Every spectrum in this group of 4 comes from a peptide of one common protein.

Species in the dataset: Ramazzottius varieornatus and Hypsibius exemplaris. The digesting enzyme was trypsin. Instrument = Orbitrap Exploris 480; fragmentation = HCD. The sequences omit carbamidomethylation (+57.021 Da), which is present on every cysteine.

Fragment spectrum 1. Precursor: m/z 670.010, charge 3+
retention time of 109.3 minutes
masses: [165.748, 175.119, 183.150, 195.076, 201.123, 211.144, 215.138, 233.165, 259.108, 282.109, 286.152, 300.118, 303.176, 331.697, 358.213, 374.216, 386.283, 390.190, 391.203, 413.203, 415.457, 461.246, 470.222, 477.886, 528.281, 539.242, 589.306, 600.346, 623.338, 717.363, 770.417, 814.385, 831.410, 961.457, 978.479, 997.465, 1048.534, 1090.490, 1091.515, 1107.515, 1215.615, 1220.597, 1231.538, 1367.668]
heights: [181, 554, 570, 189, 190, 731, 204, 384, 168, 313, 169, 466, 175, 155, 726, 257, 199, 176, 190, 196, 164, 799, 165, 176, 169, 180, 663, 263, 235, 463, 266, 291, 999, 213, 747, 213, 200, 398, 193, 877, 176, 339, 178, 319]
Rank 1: ETSLPLFIEFNQQSAQR
Confidence in the match: 99%
Next best: none
Annotation: [(175.119, "y1"), (303.176, "y2"), (374.216, "y3"), (461.246, "y4"), (589.306, "y5"), (717.363, "y6"), (831.410, "y7"), (978.479, "y8"), (1107.515, "y9"), (1220.597, "y10"), (1367.668, "y11"), (286.152, "y2-NH3"), (814.385, "y7-NH3"), (961.457, "y8-NH3"), (1090.490, "y9-NH3"), (300.118, "b3-H2O"), (413.203, "b4-H2O"), (623.338, "b6-H2O"), (770.417, "b7-H2O"), (183.150, "int LP-CO"), (201.123, "int SL"), (211.144, "int LP"), (358.213, "int PLF")]

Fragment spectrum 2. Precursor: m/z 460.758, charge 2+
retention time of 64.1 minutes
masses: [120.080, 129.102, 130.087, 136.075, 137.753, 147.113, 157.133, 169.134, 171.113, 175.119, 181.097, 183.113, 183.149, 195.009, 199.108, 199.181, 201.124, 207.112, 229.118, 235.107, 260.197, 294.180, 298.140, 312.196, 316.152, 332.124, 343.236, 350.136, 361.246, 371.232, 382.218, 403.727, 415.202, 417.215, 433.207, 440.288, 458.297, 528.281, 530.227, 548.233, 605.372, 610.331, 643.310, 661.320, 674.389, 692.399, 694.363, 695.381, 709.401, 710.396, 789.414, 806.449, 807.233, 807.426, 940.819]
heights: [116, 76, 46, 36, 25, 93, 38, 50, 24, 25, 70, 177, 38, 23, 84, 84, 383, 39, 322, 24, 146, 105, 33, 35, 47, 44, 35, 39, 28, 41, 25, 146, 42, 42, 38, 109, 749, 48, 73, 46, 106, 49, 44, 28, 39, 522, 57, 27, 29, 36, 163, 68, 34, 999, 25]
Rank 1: IDSFPTIK
Confidence in the match: 99%
Next best: none
Annotation: [(147.113, "y1"), (260.197, "y2"), (361.246, "y3"), (458.297, "y4"), (605.372, "y5"), (692.399, "y6"), (807.426, "y7"), (229.118, "b2"), (316.152, "b3"), (661.320, "b6"), (129.102, "y1-H2O"), (130.087, "y1-NH3"), (343.236, "y3-H2O"), (440.288, "y4-H2O"), (294.180, "y5-H2O²⁺"), (674.389, "y6-H2O"), (789.414, "y7-H2O"), (298.140, "b3-H2O"), (643.310, "b6-H2O"), (201.124, "a2"), (171.113, "int PT-CO"), (181.097, "int PT-H2O"), (199.108, "int PT"), (207.112, "int SF-CO"), (235.107, "int SF"), (332.124, "int DSF-H2O"), (350.136, "int DSF"), (433.207, "int SFPT"), (120.080, "immonium F")]

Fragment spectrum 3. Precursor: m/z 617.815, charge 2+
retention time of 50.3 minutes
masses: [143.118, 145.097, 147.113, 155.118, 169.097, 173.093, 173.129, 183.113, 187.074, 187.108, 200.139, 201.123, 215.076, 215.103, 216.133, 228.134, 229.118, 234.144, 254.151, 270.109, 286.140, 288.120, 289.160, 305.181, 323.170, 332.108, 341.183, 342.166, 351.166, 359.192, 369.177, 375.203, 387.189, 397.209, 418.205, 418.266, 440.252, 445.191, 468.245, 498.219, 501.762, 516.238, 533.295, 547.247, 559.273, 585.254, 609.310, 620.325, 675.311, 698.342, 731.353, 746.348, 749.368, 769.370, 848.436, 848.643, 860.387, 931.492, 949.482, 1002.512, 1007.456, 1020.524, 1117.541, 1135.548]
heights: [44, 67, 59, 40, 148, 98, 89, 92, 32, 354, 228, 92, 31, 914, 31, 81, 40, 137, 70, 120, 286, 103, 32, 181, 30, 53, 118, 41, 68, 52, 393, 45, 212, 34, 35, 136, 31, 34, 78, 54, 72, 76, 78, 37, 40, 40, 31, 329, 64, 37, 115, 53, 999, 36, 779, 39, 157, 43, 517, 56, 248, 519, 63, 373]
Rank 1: VDATVESDLASK
Confidence in the match: 99%
Next best: none
Annotation: [(147.113, "y1"), (234.144, "y2"), (305.181, "y3"), (418.266, "y4"), (533.295, "y5"), (620.325, "y6"), (749.368, "y7"), (848.436, "y8"), (949.482, "y9"), (1020.524, "y10"), (1135.548, "y11"), (215.103, "b2"), (286.140, "b3"), (387.189, "b4"), (216.133, "y2-H2O"), (731.353, "y7-H2O"), (1002.512, "y10-H2O"), (501.762, "y10-H2O²⁺"), (1117.541, "y11-H2O"), (559.273, "y11-H2O²⁺"), (369.177, "b4-H2O"), (468.245, "b5-H2O"), (187.108, "a2"), (359.192, "a4"), (145.097, "int AT-CO"), (173.093, "int AT"), (173.129, "int TV-CO"), (183.113, "int TV-H2O"), (187.074, "int DA"), (201.123, "int TV"), (229.118, "int VE"), (270.109, "int DAT-H2O"), (288.120, "int DAT"), (332.108, "int ESD"), (445.191, "int ESDL")]

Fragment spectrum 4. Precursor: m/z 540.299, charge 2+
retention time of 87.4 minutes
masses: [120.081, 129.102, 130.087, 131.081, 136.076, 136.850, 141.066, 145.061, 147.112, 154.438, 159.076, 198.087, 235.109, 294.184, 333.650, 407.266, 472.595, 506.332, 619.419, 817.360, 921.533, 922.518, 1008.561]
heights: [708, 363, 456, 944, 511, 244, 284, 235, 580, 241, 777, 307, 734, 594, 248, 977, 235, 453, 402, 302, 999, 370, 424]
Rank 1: ASGNMLVLFK
Confidence in the match: 99%
Next best: none
Annotation: [(147.112, "y1"), (294.184, "y2"), (407.266, "y3"), (506.332, "y4"), (619.419, "y5"), (921.533, "y8"), (1008.561, "y9"), (159.076, "b2"), (129.102, "y1-H2O"), (130.087, "y1-NH3"), (141.066, "b2-H2O"), (198.087, "b3-H2O"), (131.081, "a2"), (145.061, "int SG"), (120.081, "immonium F")]

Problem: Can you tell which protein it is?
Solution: Protein disulfide-isomerase (RvY_09797-1, A0A1D1VIF5, Ramazzottius varieornatus).

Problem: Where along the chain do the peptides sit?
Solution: VDATVESDLASK (83-94), ASGNMLVLFK (198-207), ETSLPLFIEFNQQSAQR (232-248), IDSFPTIK (438-445).

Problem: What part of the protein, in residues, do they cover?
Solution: In residues: 47 of 507, or 9%.